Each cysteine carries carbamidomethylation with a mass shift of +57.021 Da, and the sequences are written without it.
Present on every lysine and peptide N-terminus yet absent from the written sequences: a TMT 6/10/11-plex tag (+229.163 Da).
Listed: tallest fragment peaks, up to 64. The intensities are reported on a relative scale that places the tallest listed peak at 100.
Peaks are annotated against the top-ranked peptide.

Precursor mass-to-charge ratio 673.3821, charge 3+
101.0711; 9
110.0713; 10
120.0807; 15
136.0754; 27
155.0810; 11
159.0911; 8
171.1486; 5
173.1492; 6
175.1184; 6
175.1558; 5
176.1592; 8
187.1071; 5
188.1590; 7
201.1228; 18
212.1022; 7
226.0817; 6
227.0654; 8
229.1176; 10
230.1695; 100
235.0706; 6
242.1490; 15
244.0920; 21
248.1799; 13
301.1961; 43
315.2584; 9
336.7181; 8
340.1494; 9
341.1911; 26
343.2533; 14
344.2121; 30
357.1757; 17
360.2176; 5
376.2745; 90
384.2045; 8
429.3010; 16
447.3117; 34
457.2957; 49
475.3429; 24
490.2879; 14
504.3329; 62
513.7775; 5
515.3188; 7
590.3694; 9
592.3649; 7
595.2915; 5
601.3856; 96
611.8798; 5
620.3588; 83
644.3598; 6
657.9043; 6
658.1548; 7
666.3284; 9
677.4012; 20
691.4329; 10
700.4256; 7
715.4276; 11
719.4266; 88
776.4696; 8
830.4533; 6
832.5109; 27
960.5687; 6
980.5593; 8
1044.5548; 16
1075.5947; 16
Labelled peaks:
376.2745 → y1
447.3117 → y2
504.3329 → y3
601.3856 → y4
301.1961 → y4^2
715.4276 → y5
830.4533 → y6
344.2121 → b1
457.2957 → b2
620.3588 → b3
719.4266 → b4
832.5109 → b5
960.5687 → b6
1075.5947 → b7
429.3010 → a2
592.3649 → a3
691.4329 → a4
155.0810 → internal-PG
201.1228 → internal-DL-CO
212.1022 → internal-NP
229.1176 → internal-DL
242.1490 → internal-LQ
244.0920 → internal-QD
357.1757 → internal-LQD
101.0711 → imm. Q
136.0754 → imm. Y
230.1695 → whole tag
Putative peptide: NIYVLQDLDNPGAK
Posterior probability: 0.99
Could also be: n/a
Modified residues: only the fixed ones
Elemental formula: C85[13C]8H150N20[15N]2O27
Share of listed intensity explained: 73%
From protein: X-ray repair cross-complementing protein 6 (Xrcc6, P23475)
Neutral mass: 2017.124 Da
Order not shown by the fragments: none

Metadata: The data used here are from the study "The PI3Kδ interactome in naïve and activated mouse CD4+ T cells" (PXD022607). The sample under study is from Mus musculus. Sample conditions: material: CD4+ T cell blasts; extract: streptavidin affinity purification; mixed: p110δ-AviTag vs control pull-down, unstimulated vs TCR-stimulated. Proteins were cut into peptides with trypsin. Recorded with HCD fragmentation (instrument: Q Exactive Plus).